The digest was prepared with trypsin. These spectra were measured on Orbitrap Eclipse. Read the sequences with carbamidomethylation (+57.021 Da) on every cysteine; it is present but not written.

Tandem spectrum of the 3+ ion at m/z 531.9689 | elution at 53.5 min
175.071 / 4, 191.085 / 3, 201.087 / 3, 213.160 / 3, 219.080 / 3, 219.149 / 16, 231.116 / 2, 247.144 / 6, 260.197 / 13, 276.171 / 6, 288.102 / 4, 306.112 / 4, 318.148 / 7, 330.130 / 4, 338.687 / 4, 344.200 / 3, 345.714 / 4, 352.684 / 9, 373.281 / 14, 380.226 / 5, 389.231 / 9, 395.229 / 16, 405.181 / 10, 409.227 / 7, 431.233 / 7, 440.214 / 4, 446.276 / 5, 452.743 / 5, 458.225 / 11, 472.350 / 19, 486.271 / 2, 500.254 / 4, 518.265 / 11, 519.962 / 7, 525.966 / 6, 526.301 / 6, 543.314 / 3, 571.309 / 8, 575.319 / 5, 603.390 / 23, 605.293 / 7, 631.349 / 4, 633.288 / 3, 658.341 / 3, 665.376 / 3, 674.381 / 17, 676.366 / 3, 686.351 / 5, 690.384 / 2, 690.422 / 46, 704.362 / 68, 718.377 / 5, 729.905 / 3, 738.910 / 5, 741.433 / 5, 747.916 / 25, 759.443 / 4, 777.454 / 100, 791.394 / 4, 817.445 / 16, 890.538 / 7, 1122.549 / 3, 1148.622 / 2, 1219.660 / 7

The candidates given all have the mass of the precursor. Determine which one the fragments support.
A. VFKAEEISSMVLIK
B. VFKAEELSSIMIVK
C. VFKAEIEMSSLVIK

A, sequence VFKAEEISSMVLIK.

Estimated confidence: 0.99
Matched peaks: {"y2+": 260.197, "y3+": 373.281, "y4+": 472.350, "y5+": 603.390, "y6+": 690.422, "y6++": 345.714, "y7+": 777.454, "y7++": 389.231, "y8+": 890.538, "y10+": 1148.622, "y11+": 1219.660, "y12++": 674.381, "y13++": 747.916, "b2+": 247.144, "b4+": 446.276, "b5+": 575.319, "b6+": 704.362, "b6++": 352.684, "b7+": 817.445, "b7++": 409.227, "b8++": 452.743, "b10+": 1122.549, "y7-H2O+": 759.443, "y7-H2O++": 380.226, "y12-H2O++": 665.376, "y13-H2O++": 738.910, "b6-H2O+": 686.351, "a2+": 219.149, "a6+": 676.366, "prec-H2O+++": 525.966, "internal SS": 175.071, "internal SM-CO": 191.085, "internal AE": 201.087, "internal VL": 213.160, "internal SM": 219.080, "internal MV": 231.116, "internal FK": 276.171, "internal SSM-H2O": 288.102, "internal SSM": 306.112, "internal SMV": 318.148, "internal AEE": 330.130, "internal MVL": 344.200, "internal SSMV": 405.181, "internal SMVL": 431.233, "internal KAEE": 458.225, "prec-H2O+++ iso1": 526.301}